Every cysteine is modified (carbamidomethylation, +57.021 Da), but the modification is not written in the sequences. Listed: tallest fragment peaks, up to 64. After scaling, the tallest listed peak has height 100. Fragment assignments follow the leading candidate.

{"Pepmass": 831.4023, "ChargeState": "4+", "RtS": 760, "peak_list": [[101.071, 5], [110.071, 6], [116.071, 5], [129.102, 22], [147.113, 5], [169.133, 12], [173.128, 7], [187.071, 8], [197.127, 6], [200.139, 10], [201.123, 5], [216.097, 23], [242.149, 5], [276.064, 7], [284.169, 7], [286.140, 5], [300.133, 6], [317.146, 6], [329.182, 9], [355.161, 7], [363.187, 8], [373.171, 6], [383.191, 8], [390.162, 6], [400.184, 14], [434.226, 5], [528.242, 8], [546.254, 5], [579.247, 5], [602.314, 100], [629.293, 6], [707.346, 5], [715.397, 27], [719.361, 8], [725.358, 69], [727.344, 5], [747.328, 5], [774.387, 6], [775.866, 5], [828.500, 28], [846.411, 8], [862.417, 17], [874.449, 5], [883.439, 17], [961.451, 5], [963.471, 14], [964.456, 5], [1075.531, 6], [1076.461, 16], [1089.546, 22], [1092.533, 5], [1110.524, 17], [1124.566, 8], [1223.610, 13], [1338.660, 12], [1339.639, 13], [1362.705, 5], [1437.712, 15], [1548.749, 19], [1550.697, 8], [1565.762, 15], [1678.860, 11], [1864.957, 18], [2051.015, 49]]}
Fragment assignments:
m/z 147.113: y1 +K
m/z 284.169: y2 +H
m/z 286.140: y5²⁺ +TGE
m/z 725.358: y7 +PG
m/z 363.187: y7²⁺
m/z 862.417: y8 +H
m/z 963.471: y9 +T
m/z 1110.524: y10 +F
m/z 1223.610: y11 +L
m/z 1338.660: y12 +D
m/z 1437.712: y13 +V
m/z 719.361: y13²⁺
m/z 1565.762: y14 +Q
m/z 1678.860: y15 +I
m/z 883.439: y16²⁺ +S
m/z 1864.957: y17 +V
m/z 2051.015: y19 +GE
m/z 1075.531: y20²⁺ +V
m/z 216.097: b2 +SQ
m/z 317.146: b3 +T
m/z 546.254: b5 +TQ
m/z 747.328: b8 +GSG
m/z 846.411: b9 +V
m/z 1076.461: b11 +DD
m/z 129.102: y1-H2O
m/z 707.346: y7-H2O
m/z 1092.533: y10-H2O
m/z 1548.749: y14-NH3
m/z 774.387: y14-H2O²⁺
m/z 874.449: y16-H2O²⁺
m/z 400.184: b4-H2O
m/z 528.242: b5-H2O
m/z 1339.639: b26-NH3²⁺
m/z 169.133: int(PV-CO)
m/z 173.128: int(SI-CO)
m/z 187.071: int(GE)
m/z 197.127: int(PV)
m/z 201.123: int(SI)
m/z 242.149: int(IQ)
m/z 329.182: int(SIQ)
m/z 373.171: int(GEVS)
m/z 383.191: int(PVGE)
m/z 101.071: immonium Q
m/z 110.071: immonium H
Sequence: SQTTQGSGVDDPVGEVSIQVDLFTHPGTGEHK, probability 99%
Modifications: none; Molecular formula: C141H220N40O53; Monoisotopic mass: 3321.5749 Da; Matched intensity: 67%; Backbone bonds with an ion: 22 of 31; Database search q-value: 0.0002; Measured neutral mass: 3321.580 Da

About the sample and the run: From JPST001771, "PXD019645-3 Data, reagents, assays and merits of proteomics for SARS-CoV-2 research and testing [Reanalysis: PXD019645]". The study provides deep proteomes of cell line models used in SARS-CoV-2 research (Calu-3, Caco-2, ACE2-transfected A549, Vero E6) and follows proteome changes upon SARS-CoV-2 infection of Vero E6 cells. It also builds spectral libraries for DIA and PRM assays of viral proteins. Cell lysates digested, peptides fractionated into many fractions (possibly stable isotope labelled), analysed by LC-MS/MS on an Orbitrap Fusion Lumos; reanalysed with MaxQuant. Sample details: material: cells. The peptides come from proteins digested with trypsin. Instrument = Orbitrap Fusion Lumos.